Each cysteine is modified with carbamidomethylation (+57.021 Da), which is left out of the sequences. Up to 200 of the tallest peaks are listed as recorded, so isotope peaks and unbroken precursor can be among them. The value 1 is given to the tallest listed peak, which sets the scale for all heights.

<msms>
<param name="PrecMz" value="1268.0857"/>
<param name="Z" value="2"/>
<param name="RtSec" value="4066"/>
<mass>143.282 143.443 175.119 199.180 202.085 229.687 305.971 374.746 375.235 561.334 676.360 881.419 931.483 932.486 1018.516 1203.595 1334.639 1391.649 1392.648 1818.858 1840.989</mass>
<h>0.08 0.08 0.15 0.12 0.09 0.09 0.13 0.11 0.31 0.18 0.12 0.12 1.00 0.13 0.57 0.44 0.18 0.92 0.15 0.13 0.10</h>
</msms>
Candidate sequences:
1. ILENSCGPCIGMGQSPGTDSVSLR (90%)
PTMs: only the fixed ones; Elemental formula: C102H171N31O38S3; Mass error: +0.2 ppm; Explained intensity: 87%; Bond coverage: 11 of 23; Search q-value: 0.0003; Protein match: Aconitate hydratase (Citrate hydro-lyase) (acnB, Q18A28); Location: 352-375; Species: Clostridioides difficile; Measured neutral mass: 2534.157 Da; Residues whose order the peaks leave open: I1-C6, P8-I10, G13-Q14, P16-T18, S20-V21, S22-L23
Fragment annotation: y1 = 175.119 | y3 = 375.235 | y5 = 561.334 | y6 = 676.360 | y9 = 931.483 | y10 = 1018.516 | y12 = 1203.595 | y13 = 1334.639 | y14 = 1391.649 | y17++ = 881.419 | y18 = 1818.858 | a2 = 199.180 | y9 13C = 932.486 | y14 13C = 1392.648

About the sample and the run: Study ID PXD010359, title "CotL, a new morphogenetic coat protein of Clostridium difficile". The sample material stems from Clostridioides difficile 630. Sample conditions: strain: 630; material: spores; extract: total spore proteins, urea 8 M. Protease for the digest: trypsin. Acquired on Q Exactive HF with HCD.